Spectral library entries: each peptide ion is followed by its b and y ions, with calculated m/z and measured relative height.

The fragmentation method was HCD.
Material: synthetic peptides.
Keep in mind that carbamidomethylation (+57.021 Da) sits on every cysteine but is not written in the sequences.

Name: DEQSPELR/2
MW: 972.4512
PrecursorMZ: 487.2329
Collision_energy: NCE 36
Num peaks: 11
175.119 355 y1
245.077 357 b2
257.653 324 y4 2+
288.203 709 y2
301.169 7 y5 2+
373.135 78 b3
417.246 126 y3
460.167 21 b4
514.298 956 y4
601.330 999 y5
729.389 531 y6

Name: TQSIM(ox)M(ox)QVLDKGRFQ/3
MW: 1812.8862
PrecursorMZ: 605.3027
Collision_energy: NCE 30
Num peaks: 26
147.076 65 y1
230.114 597 b2
294.145 31 y2
317.146 83 b3
318.185 47 y5 2+
375.698 29 y6 2+
430.230 8 b4
432.240 53 y7 2+
450.246 20 y3
481.775 25 y8 2+
507.267 132 y4
545.804 34 y9 2+
577.265 9 b5
619.322 111 y10 2+
635.362 156 y5
692.839 340 y11 2+
749.381 162 y12 2+
750.389 202 y6
792.897 999 y13 2+
852.359 12 b7
856.927 11 y14 2+
863.473 162 y7
951.427 15 b8
962.542 48 y8
1090.600 24 y9
1237.636 18 y10

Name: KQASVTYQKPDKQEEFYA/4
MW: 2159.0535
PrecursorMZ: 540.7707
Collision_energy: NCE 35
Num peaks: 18
253.118 881 y2
257.161 381 b2
308.177 144 b6 2+
328.198 229 b3
415.230 447 b4
501.604 107 b13 3+
514.298 985 b5
544.618 147 b14 3+
587.632 229 b15 3+
615.346 999 b6
623.825 234 b11 2+
636.655 258 b16 3+
677.993 140 y17 3+
687.872 130 b12 2+
778.409 538 b7
816.423 197 b14 2+
880.944 194 b15 2+
906.468 614 b8

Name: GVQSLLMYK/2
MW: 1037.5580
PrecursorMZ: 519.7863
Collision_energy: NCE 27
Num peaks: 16
147.113 134 y1
157.097 575 b2
285.156 184 b3
310.176 321 y2
334.196 21 y5 2+
372.188 47 b4
441.217 431 y3
441.741 291 y7 2+
485.272 19 b5
554.301 336 y4
598.356 30 b6
667.385 201 y5
729.396 17 b7
754.417 999 y6
882.475 965 y7
892.460 11 b8

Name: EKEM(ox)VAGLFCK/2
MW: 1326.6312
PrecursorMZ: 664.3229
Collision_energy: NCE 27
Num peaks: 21
147.113 387 y1
258.145 170 b2
307.143 817 y2
387.187 297 b3
437.721 15 b8 2+
454.212 558 y3
534.223 80 b4
535.754 37 y9 2+
567.296 121 y4
599.802 495 y10 2+
624.317 792 y5
633.291 125 b5
695.354 999 y6
704.328 95 b6
761.350 30 b7
794.423 333 y7
874.434 131 b8
941.458 292 y8
1070.501 557 y9
1181.533 155 b10
1198.596 19 y10

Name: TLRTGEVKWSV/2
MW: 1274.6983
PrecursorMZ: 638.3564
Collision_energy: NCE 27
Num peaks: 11
118.086 58 y1
205.118 136 y2
371.240 93 b3
391.198 266 y3
443.261 77 b8 2+
519.293 105 y4
536.301 986 b9 2+
579.817 483 b10 2+
658.352 248 b6
757.420 423 b7
885.515 999 b8

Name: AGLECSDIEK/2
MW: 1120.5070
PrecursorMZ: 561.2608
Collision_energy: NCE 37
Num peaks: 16
129.066 256 b2
147.113 273 y1
242.150 313 b3
276.155 417 y2
371.193 55 b4
376.168 50 y6 2+
389.239 404 y3
440.689 10 y7 2+
497.232 12 y8 2+
504.266 256 y4
531.223 6 b5
591.298 559 y5
751.329 999 y6
880.372 875 y7
993.456 74 y8
1050.477 123 y9

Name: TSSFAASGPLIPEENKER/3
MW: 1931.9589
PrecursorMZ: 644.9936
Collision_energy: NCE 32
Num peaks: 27
175.119 73 y1
189.087 100 b2
276.119 17 b3
304.162 13 y2
432.257 10 y3
451.222 164 y7 2+
494.225 10 b5
507.764 20 y8 2+
546.299 26 y4
612.833 69 y10 2+
641.344 71 y11 2+
675.342 41 y5
684.859 77 y12 2+
709.315 14 b8
720.378 115 y13 2+
755.897 118 y14 2+
804.385 31 y6
829.431 18 y15 2+
872.947 40 y16 2+
901.437 999 y7
919.452 10 b10
1014.521 68 y8
1032.536 16 b11
1127.605 14 y9
1224.658 43 y10
1281.680 19 y11
1368.712 22 y12

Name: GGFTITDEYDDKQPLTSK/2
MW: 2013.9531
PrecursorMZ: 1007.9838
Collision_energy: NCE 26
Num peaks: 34
234.145 232 y2
262.119 86 b3
335.193 318 y3
363.166 297 b4
476.250 148 b5
545.329 999 y5
577.298 94 b6
662.325 22 y11 2+
673.388 122 y6
692.325 118 b7
719.838 25 y12 2+
770.362 303 y13 2+
801.483 274 y7
821.368 112 b8
826.904 209 y14 2+
877.428 337 y15 2+
891.415 57 b16 2+
916.510 226 y8
934.931 14 b17 2+
950.962 126 y16 2+
979.473 19 y17 2+
984.431 84 b9
1031.537 249 y9
1099.458 86 b10
1194.600 282 y10
1214.485 118 b11
1323.643 266 y11
1342.580 99 b12
1438.670 252 y12
1470.638 375 b13
1539.717 430 y13
1652.801 60 y14
1680.775 67 b15
1781.823 49 b16

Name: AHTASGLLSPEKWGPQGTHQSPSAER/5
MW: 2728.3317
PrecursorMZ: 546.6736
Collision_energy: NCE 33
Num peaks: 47
175.119 171 y1
188.103 9 y3 2+
209.103 301 b2
280.145 140 y5 2+
304.162 20 y2
310.151 145 b3
319.666 54 b7 2+
323.661 9 y6 2+
375.199 44 y3
376.208 50 b8 2+
381.188 57 b4
387.691 17 y7 2+
398.216 8 b12 3+
419.725 78 b9 2+
432.209 33 y12 3+
451.216 11 y13 3+
456.220 155 y8 2+
462.231 92 y4
468.220 44 b5
506.744 20 y9 2+
525.242 457 b6
535.255 122 y10 2+
555.941 159 y15 3+
559.283 549 y5
598.955 85 y16 3+
599.284 119 y11 2+
631.306 751 y17 3+
638.326 999 b7
646.315 384 y6
647.810 259 y12 2+
660.317 493 y18 3+
676.321 489 y13 2+
698.012 28 y19 3+
718.370 10 b14 2+
751.410 158 b8
769.361 441 y14 2+
774.374 185 y7
833.408 170 y15 2+
838.442 18 b9
897.930 79 y16 2+
911.433 75 y8
946.456 28 y17 2+
1012.481 23 y9
1069.502 57 y10
1197.561 11 y11
1294.613 7 y12
1351.635 14 y13

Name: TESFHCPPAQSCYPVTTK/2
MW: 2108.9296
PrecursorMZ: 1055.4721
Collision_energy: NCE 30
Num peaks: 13
147.113 63 y1
248.160 66 y2
349.208 251 y3
545.329 448 y5
602.257 336 b5
708.393 64 y6
762.288 728 b6
955.455 179 y8
1083.514 57 y9
1154.551 73 y10
1251.604 73 y11
1348.657 999 y12
1508.687 85 y13